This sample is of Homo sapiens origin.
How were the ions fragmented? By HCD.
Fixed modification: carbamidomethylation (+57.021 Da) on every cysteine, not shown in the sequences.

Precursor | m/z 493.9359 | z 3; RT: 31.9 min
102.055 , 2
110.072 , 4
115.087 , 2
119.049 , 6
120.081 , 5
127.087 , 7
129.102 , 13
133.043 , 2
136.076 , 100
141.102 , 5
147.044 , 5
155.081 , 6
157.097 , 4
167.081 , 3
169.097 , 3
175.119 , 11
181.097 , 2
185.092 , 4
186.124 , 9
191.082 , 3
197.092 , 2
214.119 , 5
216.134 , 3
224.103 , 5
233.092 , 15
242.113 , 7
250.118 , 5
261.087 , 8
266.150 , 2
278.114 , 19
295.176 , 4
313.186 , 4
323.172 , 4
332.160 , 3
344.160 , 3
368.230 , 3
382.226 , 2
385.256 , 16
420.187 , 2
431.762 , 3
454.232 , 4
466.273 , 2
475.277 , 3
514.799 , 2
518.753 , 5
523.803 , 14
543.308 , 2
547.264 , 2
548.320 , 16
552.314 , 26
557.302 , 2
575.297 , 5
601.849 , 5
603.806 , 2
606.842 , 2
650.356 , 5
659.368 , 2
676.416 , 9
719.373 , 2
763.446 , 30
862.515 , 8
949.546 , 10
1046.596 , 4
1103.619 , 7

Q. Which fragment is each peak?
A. 175.119 (y1), 385.256 (y3), 548.320 (y4), 676.416 (y5), 763.446 (y6), 382.226 (y6²⁺), 862.515 (y7), 431.762 (y7²⁺), 949.546 (y8), 475.277 (y8²⁺), 1046.596 (y9), 523.803 (y9²⁺), 1103.619 (y10), 552.314 (y10²⁺), 601.849 (y11²⁺), 278.114 (b2), 368.230 (y3-NH3), 266.150 (y4-NH3²⁺), 466.273 (y8-H2O²⁺), 514.799 (y9-H2O²⁺), 543.308 (y10-H2O²⁺), 650.356 (y12-NH3²⁺), 261.087 (b2-NH3), 250.118 (a2), 127.087 (int. GP-CO), 129.102 (int. VG-CO), 155.081 (int. GP), 157.097 (int. VG), 167.081 (int. PS-H2O), 185.092 (int. PS), 186.124 (int. NV-CO), 214.119 (int. NV), 216.134 (int. SK), 224.103 (int. GPS-H2O), 242.113 (int. GPS), 136.076 (imm(Y))

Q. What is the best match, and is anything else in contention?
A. YNVGPSVSKYPLR
Assignment confidence: 99%

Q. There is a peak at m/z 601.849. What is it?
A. mz=601.849; ion=y11²⁺; description=the last 11 residues (VGPSVSKYPLR), charge 2+

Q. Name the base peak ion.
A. m/z: 136.076 | Ion: imm(Y) | Description: the immonium ion of tyrosine

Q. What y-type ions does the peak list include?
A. y1, y3, y4, y5, y6, y7, y8, y9, y10 and y11.